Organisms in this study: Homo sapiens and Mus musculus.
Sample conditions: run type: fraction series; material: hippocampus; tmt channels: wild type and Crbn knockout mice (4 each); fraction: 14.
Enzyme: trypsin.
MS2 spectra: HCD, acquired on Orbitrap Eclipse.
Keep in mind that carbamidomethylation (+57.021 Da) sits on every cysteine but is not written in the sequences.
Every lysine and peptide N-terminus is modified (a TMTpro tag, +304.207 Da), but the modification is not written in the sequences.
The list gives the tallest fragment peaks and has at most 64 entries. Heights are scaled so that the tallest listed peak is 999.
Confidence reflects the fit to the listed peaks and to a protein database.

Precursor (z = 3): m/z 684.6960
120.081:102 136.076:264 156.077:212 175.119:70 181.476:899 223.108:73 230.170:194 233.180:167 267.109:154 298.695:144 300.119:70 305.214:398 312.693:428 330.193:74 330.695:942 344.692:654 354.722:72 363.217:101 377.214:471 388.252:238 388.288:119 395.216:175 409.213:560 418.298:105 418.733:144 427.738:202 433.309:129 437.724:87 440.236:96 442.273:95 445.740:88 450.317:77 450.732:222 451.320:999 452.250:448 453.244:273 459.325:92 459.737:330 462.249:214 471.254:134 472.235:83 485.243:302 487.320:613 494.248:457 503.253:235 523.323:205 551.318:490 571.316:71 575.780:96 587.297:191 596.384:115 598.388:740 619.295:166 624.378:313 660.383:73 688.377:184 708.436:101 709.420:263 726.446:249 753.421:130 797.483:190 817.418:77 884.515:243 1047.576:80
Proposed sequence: M[+15.9949]VHETSYSAQFK (99%)
Chemical formula: C79[13C]14H144N18[15N]4O27S
Monoisotopic mass: 2051.0643 Da
Error: +0.9 ppm
Share of listed intensity explained: 57%
Measured neutral mass: 2051.066 Da
Order not fixed by the main ion series: none
Explained peaks: 120.08 is Imm-F, 136.08 is Imm-Y, 267.11 is internal-HE, 305.21 is intact tag, 344.69 is b3++, 409.21 is b4++, 433.31 is y1-H2O, 450.73 is b5-H2O++, 451.32 is y1, 452.25 is b1, 459.74 is b5++, 487.32 is b2-CH4SO, 494.25 is b6-H2O++, 503.25 is b6++, 523.32 is a2, 551.32 is b2, 575.78 is b7-H2O++, 598.39 is y2, 619.30 is b8-H2O++, 624.38 is b3-CH4SO, 660.38 is a3, 688.38 is b3, 708.44 is y3-H2O, 709.42 is y3-NH3, 726.45 is y3, 753.42 is b4-CH4SO, 797.48 is y4, 817.42 is b4, 884.52 is y5, 1047.58 is y6